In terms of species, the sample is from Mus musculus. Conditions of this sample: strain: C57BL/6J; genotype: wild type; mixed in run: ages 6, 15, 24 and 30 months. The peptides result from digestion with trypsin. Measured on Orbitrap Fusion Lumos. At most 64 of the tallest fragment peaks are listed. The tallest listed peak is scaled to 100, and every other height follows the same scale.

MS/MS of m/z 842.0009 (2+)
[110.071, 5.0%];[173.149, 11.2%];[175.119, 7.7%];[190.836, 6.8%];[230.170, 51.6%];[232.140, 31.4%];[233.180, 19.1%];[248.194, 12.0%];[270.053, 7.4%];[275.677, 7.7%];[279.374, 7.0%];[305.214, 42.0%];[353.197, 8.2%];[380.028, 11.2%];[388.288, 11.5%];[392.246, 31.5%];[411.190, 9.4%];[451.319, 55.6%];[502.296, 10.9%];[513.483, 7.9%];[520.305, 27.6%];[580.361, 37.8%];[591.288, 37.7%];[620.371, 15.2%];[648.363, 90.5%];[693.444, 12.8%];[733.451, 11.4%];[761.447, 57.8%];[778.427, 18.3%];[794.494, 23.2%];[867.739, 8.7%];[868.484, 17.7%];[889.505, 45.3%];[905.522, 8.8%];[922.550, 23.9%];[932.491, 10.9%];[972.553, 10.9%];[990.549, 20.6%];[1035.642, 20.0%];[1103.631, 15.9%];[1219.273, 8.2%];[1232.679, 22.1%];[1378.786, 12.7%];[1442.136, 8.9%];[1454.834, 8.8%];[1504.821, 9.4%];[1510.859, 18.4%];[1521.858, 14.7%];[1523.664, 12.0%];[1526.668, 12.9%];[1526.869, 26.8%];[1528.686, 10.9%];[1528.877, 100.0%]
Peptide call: (tmtpro)-SQQIQTLEK(tmtpro)
Chance of being right: 99%
Modifications: a TMTpro tag on the N-terminus and a TMTpro tag on K9; Elemental formula: C61[13C]14H129N15[15N]4O23; Calculated mass: 1681.9860 Da; Share of listed intensity explained: 50%; Protein: Glycine N-acyltransferase-like protein Keg1 (Keg1, Q9DCY0); Position in protein: 247-255; Precursor neutral mass: 1681.987 Da; Peptide ends: one end was not made by the enzyme
Fragment matches: {"451.319": "y1", "580.361": "y2", "693.444": "y3", "794.494": "y4", "922.550": "y5", "1035.642": "y6", "392.246": "b1", "520.305": "b2", "648.363": "b3", "761.447": "b4", "889.505": "b5", "990.549": "b6", "1103.631": "b7", "1232.679": "b8", "905.522": "y5-NH3", "502.296": "b2-H2O", "620.371": "a3", "733.451": "a4", "305.214": "tag ion"}